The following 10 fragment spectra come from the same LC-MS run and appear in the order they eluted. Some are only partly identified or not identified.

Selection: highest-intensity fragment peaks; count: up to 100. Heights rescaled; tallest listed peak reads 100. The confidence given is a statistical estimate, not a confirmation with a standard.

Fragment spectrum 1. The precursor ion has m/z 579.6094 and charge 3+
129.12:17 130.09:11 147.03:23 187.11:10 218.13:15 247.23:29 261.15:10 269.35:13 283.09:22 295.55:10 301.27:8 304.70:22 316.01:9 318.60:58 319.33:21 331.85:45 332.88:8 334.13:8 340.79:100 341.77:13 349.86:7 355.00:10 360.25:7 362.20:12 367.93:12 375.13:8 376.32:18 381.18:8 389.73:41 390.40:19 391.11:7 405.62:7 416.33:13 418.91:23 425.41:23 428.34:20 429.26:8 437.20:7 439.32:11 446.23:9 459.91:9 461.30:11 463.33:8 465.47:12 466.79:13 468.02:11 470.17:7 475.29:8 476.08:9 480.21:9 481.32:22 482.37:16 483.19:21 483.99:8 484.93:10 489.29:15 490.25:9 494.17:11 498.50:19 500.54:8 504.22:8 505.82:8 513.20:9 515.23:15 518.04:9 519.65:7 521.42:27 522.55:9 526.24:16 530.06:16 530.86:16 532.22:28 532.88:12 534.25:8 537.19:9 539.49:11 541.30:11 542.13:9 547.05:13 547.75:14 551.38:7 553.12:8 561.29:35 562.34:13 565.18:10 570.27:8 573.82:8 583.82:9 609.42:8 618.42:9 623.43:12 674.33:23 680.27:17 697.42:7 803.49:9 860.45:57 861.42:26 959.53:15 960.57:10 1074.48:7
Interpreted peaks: b6-H3PO4++ 340.79 | y8 860.45 | b6++ 389.73 | y5 561.29 | b9++ 532.22 | y8 iso1 861.42 | y1 147.03 | y6 674.33 | b8-H3PO4++ 418.91 | b9-H3PO4++ 483.19 | b7-H3PO4++ 390.40 | b6-H3PO4 or b12-H2O++ 680.27 | a1 or y1-H2O 129.12 | b4 526.24 | y9 959.53 | y5 iso1 562.34 | precursor-H3PO4+++ 547.05 | b7++ 439.32 | y9 iso1 960.57 | y9++ 480.21 | y7 803.49 | precursor-H2O+++ 573.82 | y10 1074.48 | y3 360.25 | b13-H3PO4++ 697.42
Rank 1: RS[+79.9663]TTHDVGEISNNVK, 45%; else RST[+79.9663]THDVGEISNNVK, 30%; else RSTT[+79.9663]HDVGEISNNVK, 20%
Same sequence; the site is what is uncertain.

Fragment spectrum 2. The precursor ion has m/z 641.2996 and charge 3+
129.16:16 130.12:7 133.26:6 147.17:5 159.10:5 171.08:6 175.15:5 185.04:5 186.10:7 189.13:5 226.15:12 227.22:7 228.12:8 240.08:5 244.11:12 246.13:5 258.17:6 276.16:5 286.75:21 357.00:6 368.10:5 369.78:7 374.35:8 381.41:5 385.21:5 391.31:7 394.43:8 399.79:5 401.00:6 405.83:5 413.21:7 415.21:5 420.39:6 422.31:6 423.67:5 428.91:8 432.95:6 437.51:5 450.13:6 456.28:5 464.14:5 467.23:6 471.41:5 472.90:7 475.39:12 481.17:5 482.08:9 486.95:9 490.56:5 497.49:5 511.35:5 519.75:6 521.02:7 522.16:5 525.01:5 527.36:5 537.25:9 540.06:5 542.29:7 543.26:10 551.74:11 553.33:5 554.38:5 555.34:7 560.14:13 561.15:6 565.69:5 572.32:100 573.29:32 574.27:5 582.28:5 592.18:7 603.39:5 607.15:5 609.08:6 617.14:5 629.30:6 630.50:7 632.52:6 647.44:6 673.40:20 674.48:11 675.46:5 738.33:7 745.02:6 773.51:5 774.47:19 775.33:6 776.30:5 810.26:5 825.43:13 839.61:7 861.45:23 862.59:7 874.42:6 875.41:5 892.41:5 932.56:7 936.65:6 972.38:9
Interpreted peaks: y5 572.32 | y5 iso1 573.29 | y8 861.45 | y5++ 286.75 | y6 673.40 | y7 774.47 | b2++ 129.16 | b17-H3PO4++ 825.43 | y4 475.39 | y6 iso1 674.48 | b9-H2O 972.38 | b10-H3PO4++ 482.08 | b9-H2O++ 486.95 | y3 374.35 | y8 iso1 862.59 | y9 932.56 | b4-H3PO4 413.21 | y7 iso1 775.33 | b6-H3PO4 647.44 | b9-H3PO4 892.41 | y5-H2O 554.38 | y2 246.13 | y1 175.15
Rank 1: KQSS[+79.9663]FSTGSASTTPTQAR, 35%; else KQSSFS[+79.9663]TGSASTTPTQAR, 20%; else KQS[+79.9663]SFSTGSASTTPTQAR, 20%; else KQSSFST[+79.9663]GSASTTPTQAR, 15%
Same sequence; the site is what is uncertain.

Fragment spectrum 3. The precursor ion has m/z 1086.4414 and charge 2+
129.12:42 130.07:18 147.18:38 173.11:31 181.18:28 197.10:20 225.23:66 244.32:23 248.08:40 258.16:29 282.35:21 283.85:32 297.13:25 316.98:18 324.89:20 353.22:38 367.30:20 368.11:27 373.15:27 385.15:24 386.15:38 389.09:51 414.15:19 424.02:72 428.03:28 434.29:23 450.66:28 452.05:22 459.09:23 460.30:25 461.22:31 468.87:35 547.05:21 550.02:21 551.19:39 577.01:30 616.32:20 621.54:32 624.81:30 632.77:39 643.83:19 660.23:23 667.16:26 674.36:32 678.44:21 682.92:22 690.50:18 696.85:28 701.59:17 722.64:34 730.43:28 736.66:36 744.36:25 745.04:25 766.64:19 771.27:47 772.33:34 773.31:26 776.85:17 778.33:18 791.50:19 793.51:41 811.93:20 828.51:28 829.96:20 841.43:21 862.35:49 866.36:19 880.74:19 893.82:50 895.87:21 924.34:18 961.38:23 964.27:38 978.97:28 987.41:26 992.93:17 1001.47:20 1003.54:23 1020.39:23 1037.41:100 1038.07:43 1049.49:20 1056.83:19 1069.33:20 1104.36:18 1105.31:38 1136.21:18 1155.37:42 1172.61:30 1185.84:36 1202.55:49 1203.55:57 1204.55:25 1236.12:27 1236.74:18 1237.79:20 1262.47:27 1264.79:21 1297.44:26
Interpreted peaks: precursor-H3PO4++ 1037.41 | b2 225.23 | y1-H2O 129.12 | y9 793.51 | y2 248.08 | b6 551.19 | b4 353.22 | y1 147.18 | y7 621.54 | y5-NH3 460.30 | b5-H2O 434.29 | a2 197.10
Rank 1: HSAGVVT[+79.9663]C[+57.0215]ADDVSGDGSGGDTK, 50%; else HSAGVVTC[+57.0215]ADDVS[+79.9663]GDGSGGDTK, 30%; else HSAGVVTC[+57.0215]ADDVSGDGS[+79.9663]GGDTK, 15%
Same sequence; the site is what is uncertain.

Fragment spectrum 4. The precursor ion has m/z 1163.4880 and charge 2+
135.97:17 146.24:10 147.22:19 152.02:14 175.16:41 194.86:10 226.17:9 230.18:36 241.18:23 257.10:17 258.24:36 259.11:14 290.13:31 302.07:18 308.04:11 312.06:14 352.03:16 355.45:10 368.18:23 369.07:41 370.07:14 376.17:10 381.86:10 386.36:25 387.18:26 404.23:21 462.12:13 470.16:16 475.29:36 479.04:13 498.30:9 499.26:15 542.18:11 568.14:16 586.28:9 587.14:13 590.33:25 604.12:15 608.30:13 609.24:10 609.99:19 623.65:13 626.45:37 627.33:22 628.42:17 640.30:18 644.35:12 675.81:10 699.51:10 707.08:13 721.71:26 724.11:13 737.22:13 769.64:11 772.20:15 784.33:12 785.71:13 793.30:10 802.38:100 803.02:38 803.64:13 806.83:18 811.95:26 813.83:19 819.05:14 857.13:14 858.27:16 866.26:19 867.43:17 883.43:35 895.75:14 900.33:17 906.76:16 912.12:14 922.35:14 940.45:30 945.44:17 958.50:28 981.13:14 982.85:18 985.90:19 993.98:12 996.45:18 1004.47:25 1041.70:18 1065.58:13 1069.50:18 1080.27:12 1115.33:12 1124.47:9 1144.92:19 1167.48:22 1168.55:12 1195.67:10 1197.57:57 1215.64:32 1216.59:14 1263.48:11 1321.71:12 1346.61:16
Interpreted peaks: y7 802.38 | y1 175.16 | y4 475.29 | a2 230.18 | b2 258.24 | b7-NH3 883.43 | y11-H3PO4 1215.64 | y2 290.13 | y9-H3PO4 958.50 | b3 387.18 | b2-NH3 241.18 | y10-NH3 1167.48 | y3 404.23 | b8-NH3 996.45 | b7 900.33 | b6 772.20 | y11-H3PO4 iso1 1216.59 | b5 644.35 | y10-NH3 iso1 1168.55 | y5-H2O 586.28 | b4-NH3 498.30
Rank 1: QEEQEQQIEQSS[+79.9663]PTEANDR, 80%; else QEEQEQQIEQS[+79.9663]SPTEANDR, 15%
Same sequence; the site is what is uncertain.

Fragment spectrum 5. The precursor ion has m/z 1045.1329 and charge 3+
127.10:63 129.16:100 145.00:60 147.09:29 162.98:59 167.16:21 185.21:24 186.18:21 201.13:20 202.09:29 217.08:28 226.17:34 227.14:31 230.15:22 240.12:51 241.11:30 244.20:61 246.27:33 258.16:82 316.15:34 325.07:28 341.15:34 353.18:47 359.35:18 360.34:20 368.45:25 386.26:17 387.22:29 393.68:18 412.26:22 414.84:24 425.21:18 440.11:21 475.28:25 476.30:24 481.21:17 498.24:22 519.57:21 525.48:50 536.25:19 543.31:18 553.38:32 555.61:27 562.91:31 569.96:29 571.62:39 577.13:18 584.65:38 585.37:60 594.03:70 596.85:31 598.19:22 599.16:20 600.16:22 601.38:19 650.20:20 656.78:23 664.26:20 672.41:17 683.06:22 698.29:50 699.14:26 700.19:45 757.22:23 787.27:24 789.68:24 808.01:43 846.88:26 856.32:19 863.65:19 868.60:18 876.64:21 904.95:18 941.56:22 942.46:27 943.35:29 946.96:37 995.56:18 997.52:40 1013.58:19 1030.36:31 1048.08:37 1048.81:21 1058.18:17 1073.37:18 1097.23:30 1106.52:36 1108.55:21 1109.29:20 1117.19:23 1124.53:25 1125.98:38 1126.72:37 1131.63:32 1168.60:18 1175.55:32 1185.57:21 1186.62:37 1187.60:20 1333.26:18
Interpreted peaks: y1-H2O 129.16 | b2 258.16 | b2-H2O 240.12 | y18+++ 698.29 | b3-H2O 353.18 | y18-H3PO4++ 997.52 | y17-H3PO4++ 946.96 | y19-H3PO4++ 1048.08 | y2 246.27 | y10-H3PO4 1131.63 | y19++ 1097.23 | y8-H3PO4 943.35 | y1 147.09 | y4 475.28 | y7-H3PO4 787.27 | a2 230.15 | b9 941.56 | y3 360.34 | y25-H3PO4++ 1333.26
Rank 1: EQISNNVGVTTNSTSNEETSRS[+79.9663]QDDNVK, 65%; else EQISNNVGVTTNSTSNEETS[+79.9663]RSQDDNVK, 15%; else EQISNNVGVTTNSTSNEET[+79.9663]SRSQDDNVK, 10%
Same sequence; the site is what is uncertain.

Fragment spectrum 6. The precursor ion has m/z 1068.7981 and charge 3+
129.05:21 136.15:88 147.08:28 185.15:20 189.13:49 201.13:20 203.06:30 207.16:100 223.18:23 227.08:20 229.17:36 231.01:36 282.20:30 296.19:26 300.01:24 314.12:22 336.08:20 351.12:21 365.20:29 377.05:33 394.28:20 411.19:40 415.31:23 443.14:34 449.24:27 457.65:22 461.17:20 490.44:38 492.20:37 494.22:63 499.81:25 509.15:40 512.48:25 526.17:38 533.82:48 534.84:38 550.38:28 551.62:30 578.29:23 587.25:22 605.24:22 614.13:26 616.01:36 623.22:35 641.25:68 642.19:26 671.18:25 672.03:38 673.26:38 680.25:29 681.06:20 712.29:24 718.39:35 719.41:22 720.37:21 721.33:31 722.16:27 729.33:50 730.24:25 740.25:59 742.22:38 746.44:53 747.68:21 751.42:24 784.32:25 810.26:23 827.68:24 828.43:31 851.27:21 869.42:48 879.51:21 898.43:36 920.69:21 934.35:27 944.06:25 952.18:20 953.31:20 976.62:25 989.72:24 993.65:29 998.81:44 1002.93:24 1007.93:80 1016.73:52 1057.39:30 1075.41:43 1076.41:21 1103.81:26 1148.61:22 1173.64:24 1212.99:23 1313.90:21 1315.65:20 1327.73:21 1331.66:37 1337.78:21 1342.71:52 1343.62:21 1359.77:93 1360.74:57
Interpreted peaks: y2 207.16 | b13 1359.77 | b13 iso1 1360.74 | b6 746.44 | b19++ 1016.73 | b14++ or b6-NH3 729.33 | y10-H3PO4 1075.41 | a2 229.17 | b12++ 616.01 | b4 550.38 | b11 or y10 1173.64 | b22++ 1212.99 | b3 394.28 | b18++ 952.18 | y3 336.08
Rank 1: QQHRPVPATSAGEPTDETEPES[+79.9663]DTEVETS, 35%; else QQHRPVPATSAGEPTDETEPESDT[+79.9663]EVETS, 25%; else QQHRPVPATSAGEPTDET[+79.9663]EPESDTEVETS, 15%; else QQHRPVPATSAGEPT[+79.9663]DETEPESDTEVETS, 15%
Same sequence; the site is what is uncertain.

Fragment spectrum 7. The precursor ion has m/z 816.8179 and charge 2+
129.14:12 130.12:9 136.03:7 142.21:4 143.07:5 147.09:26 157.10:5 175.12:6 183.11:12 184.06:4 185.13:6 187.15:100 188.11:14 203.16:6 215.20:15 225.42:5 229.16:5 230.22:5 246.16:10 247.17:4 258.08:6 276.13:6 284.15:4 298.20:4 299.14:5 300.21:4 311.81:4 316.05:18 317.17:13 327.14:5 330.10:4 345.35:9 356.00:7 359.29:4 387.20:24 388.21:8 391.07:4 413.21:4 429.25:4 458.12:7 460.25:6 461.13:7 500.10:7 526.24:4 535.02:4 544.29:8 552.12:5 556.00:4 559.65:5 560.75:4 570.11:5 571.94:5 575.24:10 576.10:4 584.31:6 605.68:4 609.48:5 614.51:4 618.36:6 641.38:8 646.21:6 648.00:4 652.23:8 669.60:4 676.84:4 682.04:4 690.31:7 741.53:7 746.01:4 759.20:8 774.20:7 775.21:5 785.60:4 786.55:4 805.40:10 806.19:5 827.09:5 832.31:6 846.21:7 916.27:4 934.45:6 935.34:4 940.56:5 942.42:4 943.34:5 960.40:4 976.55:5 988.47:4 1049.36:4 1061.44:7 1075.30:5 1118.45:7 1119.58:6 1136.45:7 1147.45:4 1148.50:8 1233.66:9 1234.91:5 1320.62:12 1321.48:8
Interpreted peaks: a2 187.15 | y1 147.09 | b2 215.20 | y12-H3PO4 1320.62 | y1-H2O 129.14 | y5 575.24 | y7 805.40 | y2 246.16 | y3 345.35 | y12-H3PO4 iso1 1321.48 | y6 690.31 | y10-H2O 1118.45 | y10 1136.45 | y4 460.25 | y8 934.45 | y10-H2O iso1 1119.58 | b5 584.31 | b10-H3PO4 1075.30 | y2-NH3 229.16 | b8 943.34 | b3-H3PO4 284.15 | y9 1049.36 | y8 iso1 935.34 | b9-H3PO4 960.40 | y8-H2O 916.27 | y5 iso1 576.10
Rank 1: TLS[+79.9663]DSDEDDDDVVK, 70%; else TLSDS[+79.9663]DEDDDDVVK, 25%
Same sequence; the site is what is uncertain.

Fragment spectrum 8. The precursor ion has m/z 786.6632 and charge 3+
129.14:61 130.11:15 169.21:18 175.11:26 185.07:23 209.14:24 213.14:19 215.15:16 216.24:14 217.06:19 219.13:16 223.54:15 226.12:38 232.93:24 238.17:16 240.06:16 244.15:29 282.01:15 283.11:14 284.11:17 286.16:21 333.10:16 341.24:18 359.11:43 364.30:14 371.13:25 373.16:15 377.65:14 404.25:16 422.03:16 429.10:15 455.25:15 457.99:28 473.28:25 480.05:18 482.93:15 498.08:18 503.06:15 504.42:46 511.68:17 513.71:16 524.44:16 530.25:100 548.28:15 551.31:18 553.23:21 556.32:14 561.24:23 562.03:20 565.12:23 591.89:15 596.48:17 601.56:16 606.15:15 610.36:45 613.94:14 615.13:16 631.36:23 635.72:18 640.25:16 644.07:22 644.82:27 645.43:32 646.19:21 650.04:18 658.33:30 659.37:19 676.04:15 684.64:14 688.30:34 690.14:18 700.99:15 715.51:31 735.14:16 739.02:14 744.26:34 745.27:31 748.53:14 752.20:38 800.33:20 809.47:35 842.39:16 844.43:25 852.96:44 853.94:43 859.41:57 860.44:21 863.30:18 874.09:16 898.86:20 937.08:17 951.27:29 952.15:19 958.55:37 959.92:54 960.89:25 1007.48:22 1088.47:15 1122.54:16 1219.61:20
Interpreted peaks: y6-H3PO4 530.25 | y10-H3PO4++ 504.42 | b3 359.11 | b2-H2O 226.12 | y9 958.55 | b7-NH3 744.26 | y7-H3PO4 658.33 | b2 244.15 | y1 175.11 | y5-H3PO4 473.28 | y10-H3PO4 1007.48 | y10++ or y5-H2O 553.23 | y4 404.25 | y3 333.10 | y2-NH3 215.15 | b12++ 700.99
Rank 1: DKDVSDTLS[+79.9663]PDFDSKGS[+79.9663]ATGR, 65%; else DKDVSDTLS[+79.9663]PDFDS[+79.9663]KGSATGR, 20%; else DKDVS[+79.9663]DTLSPDFDSKGS[+79.9663]ATGR, 5%
Same sequence; the site is what is uncertain.

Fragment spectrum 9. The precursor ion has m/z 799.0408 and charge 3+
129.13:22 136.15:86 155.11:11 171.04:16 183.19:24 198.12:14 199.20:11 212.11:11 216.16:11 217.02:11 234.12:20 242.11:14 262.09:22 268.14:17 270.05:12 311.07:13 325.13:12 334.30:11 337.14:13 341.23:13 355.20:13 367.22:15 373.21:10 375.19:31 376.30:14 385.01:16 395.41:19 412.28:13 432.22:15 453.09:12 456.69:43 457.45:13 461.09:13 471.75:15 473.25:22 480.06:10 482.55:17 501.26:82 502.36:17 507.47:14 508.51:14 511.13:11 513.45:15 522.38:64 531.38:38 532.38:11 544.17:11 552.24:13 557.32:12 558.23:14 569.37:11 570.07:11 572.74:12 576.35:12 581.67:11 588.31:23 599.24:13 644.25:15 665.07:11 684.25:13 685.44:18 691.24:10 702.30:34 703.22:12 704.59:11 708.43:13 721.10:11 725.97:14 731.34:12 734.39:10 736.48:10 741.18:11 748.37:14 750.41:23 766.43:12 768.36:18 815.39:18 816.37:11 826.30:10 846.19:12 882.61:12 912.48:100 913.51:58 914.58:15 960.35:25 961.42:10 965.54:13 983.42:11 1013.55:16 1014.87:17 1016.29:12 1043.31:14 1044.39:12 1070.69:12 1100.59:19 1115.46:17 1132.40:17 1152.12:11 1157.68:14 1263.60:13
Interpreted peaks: y9 912.48 | imm(Y) 136.15 | y5 501.26 | y9 iso1 913.51 | y9++ 456.69 | b10++ 531.38 | y7 702.30 | b9 960.35 | y6 588.31 | y2 234.12 | y11 1100.59 | y8 815.39 | b11 1132.40 | y5 iso1 502.36 | y10 1013.55 | b4-H2O 432.22 | b10-H2O 1043.31 | b2-H2O 198.12 | y12 1263.60 | b12-H3PO4++ 599.24 | b8 846.19 | y7 iso1 703.22 | b2 or y2-H2O 216.16 | y8 iso1 816.37 | b9 iso1 961.42 | b7-H3PO4 691.24
Rank 1: KSSFGS[+79.9663]DGNTAYSTPLNSPGLSK, 35%; else KSS[+79.9663]FGSDGNTAYSTPLNSPGLSK, 35%; else KS[+79.9663]SFGSDGNTAYSTPLNSPGLSK, 25%
Same sequence; the site is what is uncertain.

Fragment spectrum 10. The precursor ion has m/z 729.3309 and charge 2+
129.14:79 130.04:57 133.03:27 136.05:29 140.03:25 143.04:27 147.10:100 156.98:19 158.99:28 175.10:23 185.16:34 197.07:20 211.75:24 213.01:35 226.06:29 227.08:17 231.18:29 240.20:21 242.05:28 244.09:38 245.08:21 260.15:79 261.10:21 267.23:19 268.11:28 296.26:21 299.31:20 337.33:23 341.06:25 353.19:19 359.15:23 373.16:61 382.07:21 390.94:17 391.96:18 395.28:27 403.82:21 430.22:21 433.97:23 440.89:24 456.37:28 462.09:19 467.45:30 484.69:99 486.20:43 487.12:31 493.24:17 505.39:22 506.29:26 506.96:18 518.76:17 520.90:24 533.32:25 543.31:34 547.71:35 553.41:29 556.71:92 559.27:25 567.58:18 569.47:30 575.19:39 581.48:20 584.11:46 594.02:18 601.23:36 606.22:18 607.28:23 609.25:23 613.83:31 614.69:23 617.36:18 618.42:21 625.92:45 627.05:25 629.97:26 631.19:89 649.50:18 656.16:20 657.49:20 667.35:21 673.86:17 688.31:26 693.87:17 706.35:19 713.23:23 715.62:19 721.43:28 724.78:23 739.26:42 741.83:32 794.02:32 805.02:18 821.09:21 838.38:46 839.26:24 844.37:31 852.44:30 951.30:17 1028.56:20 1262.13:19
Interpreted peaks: y1 147.10 | y1-H2O 129.14 | y2 260.15 | y3 373.16 | y4 486.20 | y5 601.23 | b2-H2O 213.01 | y7 844.37 | b2 231.18 | y2-H2O 242.05 | y9-H3PO4 1028.56
Rank 1: ETTS[+79.9663]DNEDLLIK, 65%; else ETT[+79.9663]SDNEDLLIK, 30%
Same sequence; the site is what is uncertain.

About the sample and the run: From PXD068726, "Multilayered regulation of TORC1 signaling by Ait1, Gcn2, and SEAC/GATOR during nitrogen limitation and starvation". The biological material was derived from Saccharomyces cerevisiae. Protein cleavage by trypsin. The data come from Orbitrap Fusion Lumos. Fragment masses are of low resolution, good to about 0.5 m/z.